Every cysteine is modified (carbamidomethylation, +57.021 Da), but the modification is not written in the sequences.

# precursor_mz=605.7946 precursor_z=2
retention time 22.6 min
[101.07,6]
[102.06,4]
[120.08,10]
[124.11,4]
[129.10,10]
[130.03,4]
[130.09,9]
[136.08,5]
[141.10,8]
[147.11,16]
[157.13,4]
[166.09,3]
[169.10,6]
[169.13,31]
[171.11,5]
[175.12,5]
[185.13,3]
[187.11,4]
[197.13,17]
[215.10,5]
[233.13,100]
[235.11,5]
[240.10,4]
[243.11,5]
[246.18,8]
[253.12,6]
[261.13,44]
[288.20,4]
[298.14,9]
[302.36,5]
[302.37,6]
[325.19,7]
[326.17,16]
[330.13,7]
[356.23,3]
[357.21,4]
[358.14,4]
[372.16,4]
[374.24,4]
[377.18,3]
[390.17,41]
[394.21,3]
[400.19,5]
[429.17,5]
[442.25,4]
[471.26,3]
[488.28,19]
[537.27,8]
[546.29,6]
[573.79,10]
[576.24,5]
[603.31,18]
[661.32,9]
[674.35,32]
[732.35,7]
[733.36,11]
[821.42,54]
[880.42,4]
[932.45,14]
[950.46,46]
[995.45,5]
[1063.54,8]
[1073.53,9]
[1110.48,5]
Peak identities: 101.07 imm(Q); 102.06 imm(E); 120.08 imm(F); 129.10 y1-H2O; 130.09 y1-NH3; 147.11 y1; 197.13 b2-CH4SO; 233.13 a2; 243.11 internal-NQ; 246.18 y2; 261.13 b2; 326.17 b3-CH4SO; 356.23 y3-H2O; 357.21 y3-NH3; 358.14 internal-DNQ; 372.16 b3-H2O; 374.24 y3; 390.17 b3; 429.17 internal-ADNQ; 471.26 y4-NH3; 488.28 y4; 573.79 precursor-CH4SO^2; 603.31 y5; 674.35 y6; 821.42 y7; 932.45 y8-H2O; 950.46 y8; 1063.54 y9
Plausible peptides:
* M[+15.9949]LEFADNQVK (0.99)
Mods: oxidation on M1
Molecular formula: C52H83N13O18S
Precursor mass error: +3.9 ppm
Bonds covered: 9 of 9
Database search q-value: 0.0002
Specificity: one end was not made by the enzyme
Stretches of unproven order: none

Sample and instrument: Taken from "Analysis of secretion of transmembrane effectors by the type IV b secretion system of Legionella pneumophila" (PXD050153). This one is from Legionella pneumophila. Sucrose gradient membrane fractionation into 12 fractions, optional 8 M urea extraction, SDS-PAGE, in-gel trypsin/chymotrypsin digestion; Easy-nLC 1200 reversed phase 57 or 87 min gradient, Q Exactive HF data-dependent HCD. Digest: trypsin. The fragments were produced by HCD.